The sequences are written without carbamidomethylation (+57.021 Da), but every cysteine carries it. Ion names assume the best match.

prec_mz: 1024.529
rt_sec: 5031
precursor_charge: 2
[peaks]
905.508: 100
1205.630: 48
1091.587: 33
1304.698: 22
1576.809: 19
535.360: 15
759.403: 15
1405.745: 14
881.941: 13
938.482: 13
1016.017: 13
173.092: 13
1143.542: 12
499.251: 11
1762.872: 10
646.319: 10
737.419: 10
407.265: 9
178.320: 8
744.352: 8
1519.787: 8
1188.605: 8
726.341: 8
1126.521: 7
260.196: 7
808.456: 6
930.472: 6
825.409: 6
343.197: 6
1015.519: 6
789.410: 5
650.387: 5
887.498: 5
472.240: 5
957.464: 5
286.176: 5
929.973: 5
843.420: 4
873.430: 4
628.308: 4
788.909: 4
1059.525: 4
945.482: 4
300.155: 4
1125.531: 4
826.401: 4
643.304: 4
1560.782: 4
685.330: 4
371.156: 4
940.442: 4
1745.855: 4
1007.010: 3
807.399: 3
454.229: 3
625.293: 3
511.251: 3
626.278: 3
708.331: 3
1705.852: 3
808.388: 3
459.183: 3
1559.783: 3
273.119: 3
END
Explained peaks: 173.092 b2 | 260.196 y2 | 273.119 internal GNT | 286.176 b3 | 300.155 internal LGE | 343.197 b4 | 371.156 internal PASD | 407.265 y3 | 454.229 b5-H2O | 472.240 b5 | 499.251 internal PASDK | 511.251 b6-H2O | 535.360 y4 | 625.293 b7-H2O | 626.278 b7-NH3 | 643.304 b7 | 646.319 internal PASDKF | 650.387 y5 | 726.341 b8-H2O | 737.419 y6 | 744.352 b8 | 788.909 y14++ | 789.410 y14++ iso1 | 808.456 y7 | 825.409 b9-H2O | 826.401 b9-NH3 | 843.420 b9 | 873.430 y16-NH3++ | 881.941 y16++ | 887.498 y8-H2O | 905.508 y8 | 929.973 y17-NH3++ | 930.472 y17-NH3++ iso1 | 938.482 y17++ | 940.442 b10-NH3 | 957.464 b10 | 1015.519 parent-H2O++ | 1016.017 parent-NH3++ | 1091.587 y9 | 1125.531 b11-H2O | 1126.521 b11-NH3 | 1143.542 b11 | 1188.605 y10-NH3 | 1205.630 y10 | 1304.698 y11 | 1405.745 y12 | 1519.787 y13 | 1559.783 y14-NH3 | 1560.782 y14-NH3 iso1 | 1576.809 y14 | 1705.852 y15 | 1745.855 y16-NH3 | 1762.872 y16
Best match: TALGEGNTVNWPASDKFIK, almost certain, 99%
Mods: none | Elemental formula: C92H142N24O29 | Measured neutral mass: 2047.043 Da | Order taken from the database: T1-A2, I18-K19

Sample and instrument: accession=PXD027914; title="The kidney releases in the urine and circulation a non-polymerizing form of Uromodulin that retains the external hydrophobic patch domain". Sample details: organism: Homo sapiens; method: Orbitrap Fusion Lumos, trypsin digest, EThcD. Digestion was done with trypsin. Method used for fragmentation: HCD.